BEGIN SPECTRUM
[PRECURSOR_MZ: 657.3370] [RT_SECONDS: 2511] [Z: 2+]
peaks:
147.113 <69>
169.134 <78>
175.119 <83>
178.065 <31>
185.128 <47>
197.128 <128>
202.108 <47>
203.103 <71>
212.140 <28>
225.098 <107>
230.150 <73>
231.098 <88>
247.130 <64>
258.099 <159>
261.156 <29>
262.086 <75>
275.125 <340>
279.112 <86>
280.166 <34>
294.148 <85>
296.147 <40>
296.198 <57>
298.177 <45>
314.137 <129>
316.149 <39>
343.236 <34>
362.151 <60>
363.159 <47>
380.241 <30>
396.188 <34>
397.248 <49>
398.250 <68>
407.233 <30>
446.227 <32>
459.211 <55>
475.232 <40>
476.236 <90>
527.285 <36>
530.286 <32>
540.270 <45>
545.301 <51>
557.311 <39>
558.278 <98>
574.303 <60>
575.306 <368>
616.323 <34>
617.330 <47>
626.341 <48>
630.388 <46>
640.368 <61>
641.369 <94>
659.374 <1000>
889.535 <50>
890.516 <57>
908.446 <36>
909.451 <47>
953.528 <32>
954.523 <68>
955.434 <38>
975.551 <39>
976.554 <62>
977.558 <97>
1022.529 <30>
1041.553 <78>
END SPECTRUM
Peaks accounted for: 147.113 (y1); 230.150 (y2-CH4SO); 247.130 (a2); 275.125 (b2); 294.148 (y2); 343.236 (y3-CH4SO); 407.233 (y3); 459.211 (b4); 530.286 (a5); 540.270 (b5-H2O); 558.278 (b5); 975.551 (y9-CH4SO); 1022.529 (y9-NH3)
Peptide candidates:
1) HHSPVYSVIM(+15.99)K [firm]
Chemical formula: C59H92N16O16S | Precursor mass error: -0.3 ppm | Backbone bonds with an ion: 6 of 10 | Residues whose order the peaks leave open: S3-P4, Y6-V8

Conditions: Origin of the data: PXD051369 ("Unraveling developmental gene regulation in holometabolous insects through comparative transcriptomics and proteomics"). The sample under study is from Bombyx mori. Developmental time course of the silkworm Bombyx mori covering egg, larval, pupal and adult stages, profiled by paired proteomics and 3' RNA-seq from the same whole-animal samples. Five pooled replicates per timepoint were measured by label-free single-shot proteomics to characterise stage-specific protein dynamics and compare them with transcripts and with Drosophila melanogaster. Sample details: material: whole animal; time: egg, freshly laid (white); stage: egg. The enzyme used for digestion was trypsin. Instrument used: Orbitrap Exploris 480. Fragmentation used: HCD.